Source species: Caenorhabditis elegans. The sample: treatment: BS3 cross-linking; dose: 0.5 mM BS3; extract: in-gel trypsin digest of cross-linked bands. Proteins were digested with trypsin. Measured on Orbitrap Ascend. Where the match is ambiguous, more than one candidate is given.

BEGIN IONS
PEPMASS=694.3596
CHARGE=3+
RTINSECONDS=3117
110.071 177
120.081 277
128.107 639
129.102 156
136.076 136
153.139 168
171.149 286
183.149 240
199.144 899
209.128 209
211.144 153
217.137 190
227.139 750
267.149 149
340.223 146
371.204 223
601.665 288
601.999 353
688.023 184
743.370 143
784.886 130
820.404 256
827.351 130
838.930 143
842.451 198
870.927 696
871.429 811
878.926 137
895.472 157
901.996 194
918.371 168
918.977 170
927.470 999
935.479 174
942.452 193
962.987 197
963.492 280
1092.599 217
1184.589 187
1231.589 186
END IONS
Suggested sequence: (carb)-LALTASHINQM(ox)FPNIHSK
Est. probability: 0.80
Other candidates: another sequence or form, 0.20
Fragment ions:
ion	m/z
imm H	110.071
imm F	120.081
a1	129.102
y3	371.204
y13(2+)	784.886
y14(2+)	820.404
y15-CH4SO(2+)	838.930
y7	842.451
y15(2+)	870.927
y15(2+)+i	871.429
y16-CH4SO(2+)	895.472
y16(2+)	927.470
y17(2+)	962.987
y17(2+)+i	963.492
y10	1231.589